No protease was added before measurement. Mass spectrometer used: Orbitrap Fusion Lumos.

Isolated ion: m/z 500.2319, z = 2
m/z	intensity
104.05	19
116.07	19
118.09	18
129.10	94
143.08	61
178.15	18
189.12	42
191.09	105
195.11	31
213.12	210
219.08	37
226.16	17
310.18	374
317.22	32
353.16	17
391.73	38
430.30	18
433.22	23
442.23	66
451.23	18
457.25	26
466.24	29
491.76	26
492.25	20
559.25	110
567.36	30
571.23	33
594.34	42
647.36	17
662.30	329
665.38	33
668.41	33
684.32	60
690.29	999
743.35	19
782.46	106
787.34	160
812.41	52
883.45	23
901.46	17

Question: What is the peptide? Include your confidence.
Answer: REESGMPPP 0.99

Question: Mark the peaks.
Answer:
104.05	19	Imm-M
116.07	19	y1
118.09	18	n/a
129.10	94	n/a
143.08	61	n/a
178.15	18	n/a
189.12	42	n/a
191.09	105	n/a
195.11	31	y2-H2O
213.12	210	y2
219.08	37	n/a
226.16	17	n/a
310.18	374	y3
317.22	32	n/a
353.16	17	n/a
391.73	38	n/a
430.30	18	n/a
433.22	23	n/a
442.23	66	n/a
451.23	18	n/a
457.25	26	n/a
466.24	29	n/a
491.76	26	n/a
492.25	20	n/a
559.25	110	b5
567.36	30	n/a
571.23	33	n/a
594.34	42	n/a
647.36	17	n/a
662.30	329	a6
665.38	33	n/a
668.41	33	n/a
684.32	60	n/a
690.29	999	b6
743.35	19	n/a
782.46	106	n/a
787.34	160	b7
812.41	52	n/a
883.45	23	n/a
901.46	17	n/a
Probable co-eluting peptide: SMNTHLKAV [z=2] - 118.09 is y1, 189.12 is y2, 219.08 is b2, 317.22 is y3, 430.30 is y4, 567.36 is y5, 571.23 is b5, 668.41 is y6, 684.32 is b6, 782.46 is y7, 812.41 is b7, 883.45 is b8